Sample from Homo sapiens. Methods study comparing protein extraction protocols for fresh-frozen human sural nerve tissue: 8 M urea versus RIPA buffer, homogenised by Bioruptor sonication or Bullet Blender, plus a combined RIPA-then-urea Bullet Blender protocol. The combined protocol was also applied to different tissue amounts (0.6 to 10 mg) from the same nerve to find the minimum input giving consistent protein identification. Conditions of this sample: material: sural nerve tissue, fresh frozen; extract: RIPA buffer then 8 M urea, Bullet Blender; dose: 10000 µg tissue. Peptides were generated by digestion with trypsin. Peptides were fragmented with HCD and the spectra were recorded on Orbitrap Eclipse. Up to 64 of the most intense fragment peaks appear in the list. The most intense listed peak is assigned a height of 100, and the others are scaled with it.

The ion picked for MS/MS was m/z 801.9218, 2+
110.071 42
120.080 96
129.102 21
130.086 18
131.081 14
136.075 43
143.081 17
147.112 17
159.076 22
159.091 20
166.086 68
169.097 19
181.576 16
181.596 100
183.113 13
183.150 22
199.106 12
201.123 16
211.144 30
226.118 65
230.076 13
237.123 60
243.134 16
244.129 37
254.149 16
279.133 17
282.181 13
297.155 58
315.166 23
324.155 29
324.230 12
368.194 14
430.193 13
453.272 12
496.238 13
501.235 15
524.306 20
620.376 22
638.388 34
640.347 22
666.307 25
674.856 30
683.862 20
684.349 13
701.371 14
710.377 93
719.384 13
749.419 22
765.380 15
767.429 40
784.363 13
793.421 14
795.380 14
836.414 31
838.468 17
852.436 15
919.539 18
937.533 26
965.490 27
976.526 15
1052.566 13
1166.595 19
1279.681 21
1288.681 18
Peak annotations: 166.09 y1; 237.12 y2; 324.16 y3; 666.31 y6; 765.38 y7; 836.41 y8; 1288.68 y12; 143.08 b2; 244.13 b3; 315.17 b4; 638.39 b7; 767.43 b8; 838.47 b9; 937.53 b10; 1052.57 b11; 1166.60 b12; 1279.68 b13; 226.12 b3-H2O; 297.16 b4-H2O; 620.38 b7-H2O; 749.42 b8-H2O; 131.08 internal SA-CO; 159.08 internal SA; 169.10 internal AP; 183.11 internal LS-H2O; 183.15 internal PL-CO; 201.12 internal LS; 211.14 internal PL; 230.08 internal DN; 243.13 internal LE; 282.18 internal APL; 324.23 internal PLL; 430.19 internal DNLS; 453.27 internal PLLE; 524.31 internal PLLEA; 120.08 Imm-F
Matches:
  AATAPLLEAVDNLSAF (confidence 99%)
Chemical formula: C72H115N17O24 | Intensity explained: 59% | Bonds covered: 12 of 15 | Protein match: Talin-1 (TLN1, Q9Y490) | Organism: Homo sapiens | Precursor neutral mass: 1601.829 Da | Termini: one end was not made by the enzyme